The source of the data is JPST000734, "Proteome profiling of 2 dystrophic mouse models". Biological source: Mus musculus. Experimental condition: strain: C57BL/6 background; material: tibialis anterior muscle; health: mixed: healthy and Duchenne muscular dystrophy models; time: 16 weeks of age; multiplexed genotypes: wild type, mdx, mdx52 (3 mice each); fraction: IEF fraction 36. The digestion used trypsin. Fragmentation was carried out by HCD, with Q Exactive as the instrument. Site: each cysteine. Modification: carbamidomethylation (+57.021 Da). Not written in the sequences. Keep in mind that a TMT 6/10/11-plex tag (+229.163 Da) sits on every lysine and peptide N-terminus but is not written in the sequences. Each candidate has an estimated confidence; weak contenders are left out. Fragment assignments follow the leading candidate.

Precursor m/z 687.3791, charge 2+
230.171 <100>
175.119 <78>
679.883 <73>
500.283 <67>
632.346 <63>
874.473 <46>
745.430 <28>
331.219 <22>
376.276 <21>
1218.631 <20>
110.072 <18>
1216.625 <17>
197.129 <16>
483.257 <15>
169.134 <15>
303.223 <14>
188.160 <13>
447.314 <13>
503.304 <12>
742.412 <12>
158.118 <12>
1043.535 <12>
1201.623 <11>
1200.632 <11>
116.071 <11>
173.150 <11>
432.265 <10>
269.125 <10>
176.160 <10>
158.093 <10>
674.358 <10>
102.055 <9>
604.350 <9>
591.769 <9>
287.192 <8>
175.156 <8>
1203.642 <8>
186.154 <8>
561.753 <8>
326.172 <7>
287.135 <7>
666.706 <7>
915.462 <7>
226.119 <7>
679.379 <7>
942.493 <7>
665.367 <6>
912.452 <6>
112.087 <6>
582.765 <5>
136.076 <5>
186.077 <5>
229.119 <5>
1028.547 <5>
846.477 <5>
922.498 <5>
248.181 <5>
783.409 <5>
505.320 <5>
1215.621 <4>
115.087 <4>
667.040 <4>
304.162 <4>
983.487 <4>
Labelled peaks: 102.055 immonium E | 112.087 immonium R-17 | 158.093 y1-17 | 169.134 internal PV-28 | 175.119 y1 | 197.129 internal PV | 229.119 internal VE | 230.171 whole tag | 287.135 y2-17 | 303.223 a1 | 304.162 y2 | 326.172 internal EPV | 331.219 b1 | 432.265 b2 | 483.257 y4-17 | 500.283 y4 | 503.304 b3 | 604.350 a4 | 632.346 b4 | 742.412 y6 | 745.430 b5 | 846.477 a6 | 874.473 b6 | 942.493 y8 | 1043.535 y9
Assignment: TTAEIEPVER
Match confidence: almost certain
Close rivals: -
Molecular formula: C56[13C]4H101N14[15N]O21
Calculated monoisotopic mass: 1372.7401 Da
Error: +2.6 ppm
Protein match: Titin (Ttn, A2ASS6)
Position in protein: 31220-31229
Taxon: Mus musculus
Cleavage: one end was not made by the enzyme
Stretches of unproven order: P7-V8